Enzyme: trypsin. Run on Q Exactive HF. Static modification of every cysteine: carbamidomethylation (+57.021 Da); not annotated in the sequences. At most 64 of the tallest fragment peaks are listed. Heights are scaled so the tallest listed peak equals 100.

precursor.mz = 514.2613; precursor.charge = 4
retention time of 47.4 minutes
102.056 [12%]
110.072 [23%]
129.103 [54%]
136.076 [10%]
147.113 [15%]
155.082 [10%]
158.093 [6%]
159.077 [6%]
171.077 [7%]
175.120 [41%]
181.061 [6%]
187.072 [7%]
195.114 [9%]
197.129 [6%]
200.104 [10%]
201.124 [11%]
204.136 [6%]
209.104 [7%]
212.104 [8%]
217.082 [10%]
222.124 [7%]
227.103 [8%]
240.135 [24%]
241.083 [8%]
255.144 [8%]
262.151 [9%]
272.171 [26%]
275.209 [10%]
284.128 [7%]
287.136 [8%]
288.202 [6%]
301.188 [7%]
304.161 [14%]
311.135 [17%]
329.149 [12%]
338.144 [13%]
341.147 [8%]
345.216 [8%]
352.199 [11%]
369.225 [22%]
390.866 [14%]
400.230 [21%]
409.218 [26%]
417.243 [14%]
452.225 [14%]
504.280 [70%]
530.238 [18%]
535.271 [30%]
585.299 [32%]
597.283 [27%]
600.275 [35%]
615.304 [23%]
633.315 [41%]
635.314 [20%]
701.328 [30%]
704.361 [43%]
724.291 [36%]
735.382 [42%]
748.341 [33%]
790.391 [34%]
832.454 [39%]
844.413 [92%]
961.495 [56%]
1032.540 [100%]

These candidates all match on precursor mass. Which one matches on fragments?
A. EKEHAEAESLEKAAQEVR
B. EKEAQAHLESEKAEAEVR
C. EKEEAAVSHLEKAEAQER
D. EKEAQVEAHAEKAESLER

Candidate D, EKEAQVEAHAEKAESLER. Tally of matched b and y ions: 1 for A, 1 for B, 3 for C and 10 for D.

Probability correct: 0.98
Fragment ions:
a1+: 102.056
imm. H: 110.072
y1-NH3+: 158.093
y1+: 175.120
AQ internal: 200.104
SL internal: 201.124
AH internal: 209.104
ES internal: 217.082
b2-H2O+: 240.135
y2-NH3+: 287.136
y2+: 304.161
EAH internal: 338.144
y3+: 417.243
y4+: 504.280
y10++: 585.299
y5-H2O+: 615.304
y5+: 633.315
y6+: 704.361
y14-NH3++: 790.391
y7+: 832.454
y8+: 961.495
y9+: 1032.540